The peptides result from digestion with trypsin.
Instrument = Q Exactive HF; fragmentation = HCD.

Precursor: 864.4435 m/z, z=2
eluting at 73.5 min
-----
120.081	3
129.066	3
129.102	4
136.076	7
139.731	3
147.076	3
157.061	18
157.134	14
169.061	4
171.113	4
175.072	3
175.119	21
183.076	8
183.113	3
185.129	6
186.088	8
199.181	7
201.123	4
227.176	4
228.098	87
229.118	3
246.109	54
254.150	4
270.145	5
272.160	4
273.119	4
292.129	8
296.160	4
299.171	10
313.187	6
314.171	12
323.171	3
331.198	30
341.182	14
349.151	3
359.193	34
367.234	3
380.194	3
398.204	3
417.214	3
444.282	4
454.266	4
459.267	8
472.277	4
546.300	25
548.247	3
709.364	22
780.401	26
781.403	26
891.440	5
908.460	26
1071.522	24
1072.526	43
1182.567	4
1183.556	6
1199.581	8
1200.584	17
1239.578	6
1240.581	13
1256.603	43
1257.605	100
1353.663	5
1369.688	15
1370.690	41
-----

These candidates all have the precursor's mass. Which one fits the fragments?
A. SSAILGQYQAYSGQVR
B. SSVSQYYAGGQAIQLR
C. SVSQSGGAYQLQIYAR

Candidate A.

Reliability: 99%
What each peak is: 136.076: Y immonium, 147.076: a2, 157.061: b2-H2O, 157.134: internal AI-CO, 171.113: internal LG, 175.072: b2, 175.119: y1, 185.129: internal AI, 186.088: internal GQ, 199.181: internal IL-CO, 227.176: internal IL, 228.098: b3-H2O, 246.109: b3, 254.150: internal SAI-H2O, 272.160: internal SAI, 273.119: internal SGQ, 292.129: internal QY, 299.171: internal LGQ, 331.198: a4, 341.182: b4-H2O, 349.151: internal GQY, 359.193: b4, 444.282: a5, 454.266: b5-H2O, 459.267: y4, 472.277: b5, 546.300: y5, 709.364: y6, 780.401: y7, 891.440: y8-NH3, 908.460: y8, 1071.522: y9, 1199.581: y10, 1239.578: y11-NH3, 1256.603: y11, 1369.688: y12